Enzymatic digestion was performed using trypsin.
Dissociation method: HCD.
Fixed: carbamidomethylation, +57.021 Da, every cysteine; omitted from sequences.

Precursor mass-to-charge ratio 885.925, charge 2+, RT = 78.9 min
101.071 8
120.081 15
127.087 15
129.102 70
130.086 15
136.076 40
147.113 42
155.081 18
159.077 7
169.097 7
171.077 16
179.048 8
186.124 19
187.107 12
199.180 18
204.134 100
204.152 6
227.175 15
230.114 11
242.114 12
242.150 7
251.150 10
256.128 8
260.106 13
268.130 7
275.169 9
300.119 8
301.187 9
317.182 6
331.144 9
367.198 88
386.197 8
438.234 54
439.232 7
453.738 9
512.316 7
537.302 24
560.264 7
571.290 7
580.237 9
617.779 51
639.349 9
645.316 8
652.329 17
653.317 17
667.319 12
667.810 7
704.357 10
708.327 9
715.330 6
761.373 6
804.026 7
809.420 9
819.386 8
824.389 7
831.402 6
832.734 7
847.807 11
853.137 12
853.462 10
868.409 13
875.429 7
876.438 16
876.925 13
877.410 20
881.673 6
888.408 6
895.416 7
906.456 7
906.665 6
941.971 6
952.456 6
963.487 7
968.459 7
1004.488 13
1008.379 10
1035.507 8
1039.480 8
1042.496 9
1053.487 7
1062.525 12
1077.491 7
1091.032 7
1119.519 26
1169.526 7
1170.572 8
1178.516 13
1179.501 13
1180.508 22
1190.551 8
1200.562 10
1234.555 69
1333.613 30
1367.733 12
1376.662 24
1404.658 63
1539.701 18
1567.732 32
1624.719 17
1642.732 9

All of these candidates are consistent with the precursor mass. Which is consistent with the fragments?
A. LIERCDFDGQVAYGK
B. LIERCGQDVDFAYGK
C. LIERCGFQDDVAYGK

C, i.e. LIERCGFQDDVAYGK.

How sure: 0.99
Fragment assignments: y2 at 204.134, y3 at 367.198, y1-H2O at 129.102, b10 at 1234.555, b12 at 1404.658, y4 at 438.234, b10(2+) at 617.779, y1 at 147.113, imm. Y at 136.076, b13 at 1567.732, b11 at 1333.613, b9 at 1119.519, y5 at 537.302, a12 at 1376.662, parent-NH3(2+) at 877.410, y2-H2O at 186.124, a2 at 199.180, b14 at 1624.719, y6 at 652.329, b7 at 876.438, y1-NH3 at 130.086, imm. F at 120.081, b2 at 227.175, parent-H2O(2+) at 876.925, b8 at 1004.488, y2-NH3 at 187.107, b11(2+) at 667.319, y12(2+) at 708.327, y9 at 1042.496, imm. Q at 101.071, b4 at 512.316, b9(2+) at 560.264, y8 at 895.416